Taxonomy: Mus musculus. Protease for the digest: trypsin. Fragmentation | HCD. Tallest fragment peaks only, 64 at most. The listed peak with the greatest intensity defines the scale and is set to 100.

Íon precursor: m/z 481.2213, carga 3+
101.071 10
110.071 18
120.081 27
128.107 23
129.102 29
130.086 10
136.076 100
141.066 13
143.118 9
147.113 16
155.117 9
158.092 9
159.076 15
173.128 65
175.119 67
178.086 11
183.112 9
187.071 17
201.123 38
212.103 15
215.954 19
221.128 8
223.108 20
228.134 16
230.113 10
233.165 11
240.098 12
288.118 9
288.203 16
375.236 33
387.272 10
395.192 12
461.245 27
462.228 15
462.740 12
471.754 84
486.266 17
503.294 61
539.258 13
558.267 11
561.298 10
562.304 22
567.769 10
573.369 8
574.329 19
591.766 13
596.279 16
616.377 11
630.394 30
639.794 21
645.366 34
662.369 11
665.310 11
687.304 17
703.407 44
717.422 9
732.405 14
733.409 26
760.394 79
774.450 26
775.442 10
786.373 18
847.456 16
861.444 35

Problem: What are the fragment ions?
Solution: immonium Y = 136.076 | y1 = 175.119 | y12++ = 639.794 | a2 = 223.108 | immonium H = 110.071 | y6 = 786.373 | y5 = 687.304 | y11++ = 596.279 | GGP internal = 212.103 | y9++ = 539.258 | y4 = 558.267 | y10++ = 567.769 | y1-NH3 = 158.092

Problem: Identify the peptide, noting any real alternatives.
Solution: YSGGPGHVEGYYR
Confidence in the match: firm, 99%
Further peaks fit a co-eluting peptide: VTDALNATR/2 at m/z 480.76, with b2 = 201.123 | y4 = 461.245 | y5 = 574.329 | y6 = 645.366 | y7 = 760.394 | y8 = 861.444